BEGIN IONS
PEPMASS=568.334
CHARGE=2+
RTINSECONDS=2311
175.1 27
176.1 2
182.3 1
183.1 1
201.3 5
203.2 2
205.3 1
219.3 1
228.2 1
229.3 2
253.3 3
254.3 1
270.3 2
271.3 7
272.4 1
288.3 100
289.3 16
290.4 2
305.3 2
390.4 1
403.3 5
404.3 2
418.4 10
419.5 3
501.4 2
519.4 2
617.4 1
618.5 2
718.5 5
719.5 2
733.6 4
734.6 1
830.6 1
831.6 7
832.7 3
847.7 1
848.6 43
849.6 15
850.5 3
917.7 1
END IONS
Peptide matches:
1) (itraq8)-LTVDDIR (very strong, 99%)
Elemental formula: C42[13C]7H86N13[15N]O16
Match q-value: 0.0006
Measured neutral mass: 1134.653 Da
Order taken from the database: T2-V3
Peak identities:
288.3,y2
848.6,b5
175.1,y1
849.6,b5+i
418.4,b1
271.3,y2-NH3
718.5,y6
403.3,y3
733.6,b4
419.5,b1+i
270.3,y2-H2O
618.5,b3
719.5,y6+i
404.3,y3+i
734.6,b4+i

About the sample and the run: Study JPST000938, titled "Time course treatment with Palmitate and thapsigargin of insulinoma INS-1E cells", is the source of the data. In terms of species, the sample is from Rattus rattus. The protein sample was treated with trypsin for digestion. Note that the data were acquired on LTQ Orbitrap Velos with CID fragmentation. Fragment tolerance: 0.5 m/z.